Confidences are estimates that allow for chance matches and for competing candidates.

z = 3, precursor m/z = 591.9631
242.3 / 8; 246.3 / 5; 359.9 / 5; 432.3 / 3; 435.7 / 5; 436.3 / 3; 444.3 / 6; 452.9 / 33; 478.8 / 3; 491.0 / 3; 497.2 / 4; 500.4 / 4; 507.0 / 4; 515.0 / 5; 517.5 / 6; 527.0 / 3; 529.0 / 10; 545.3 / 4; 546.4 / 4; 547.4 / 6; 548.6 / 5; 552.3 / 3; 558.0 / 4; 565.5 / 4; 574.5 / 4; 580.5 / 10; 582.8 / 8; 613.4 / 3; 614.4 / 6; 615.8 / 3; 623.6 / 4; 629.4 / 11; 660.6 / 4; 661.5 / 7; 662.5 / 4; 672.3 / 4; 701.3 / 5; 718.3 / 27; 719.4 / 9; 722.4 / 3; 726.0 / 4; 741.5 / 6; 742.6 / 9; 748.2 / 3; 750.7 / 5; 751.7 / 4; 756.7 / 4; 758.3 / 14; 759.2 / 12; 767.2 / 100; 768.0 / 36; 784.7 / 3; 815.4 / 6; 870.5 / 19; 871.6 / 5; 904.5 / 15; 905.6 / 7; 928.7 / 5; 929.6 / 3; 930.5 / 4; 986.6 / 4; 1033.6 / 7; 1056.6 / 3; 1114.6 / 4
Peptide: LKPGTMIEWGNN(+0.98)WAR, 75%; LKPGTMIEWGN(+0.98)NWAR, 25%
These differ only in where the modification sits.
Taxon: Mus musculus
Precursor neutral mass: 1772.867 Da
Annotated peaks under the best match: 242.3: b2, 246.3: y2, 432.3: y3, 452.9: y7^2, 497.2: b5, 517.5: y8^2, 529.0: b9^2, 547.4: y4, 614.4: b11^2, 661.5: y5, 718.3: y6, 719.4: y6 M+1, 741.5: b7, 758.3: y13-H2O^2 or y13-NH3^2, 767.2: y13^2, 870.5: b8, 871.6: b8 M+1, 904.5: y7, 905.6: y7 M+1, 1033.6: y8, 1056.6: b9

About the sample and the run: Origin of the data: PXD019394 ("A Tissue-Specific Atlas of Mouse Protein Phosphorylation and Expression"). The sample was obtained from Mus musculus. Sample details: run type: fraction series; material: brain; extract: whole proteome, in-gel tryptic digest; fraction: 10. Peptides were generated by digestion with trypsin. Setup: LTQ Orbitrap, CID. Fragment tolerance: 0.5 m/z.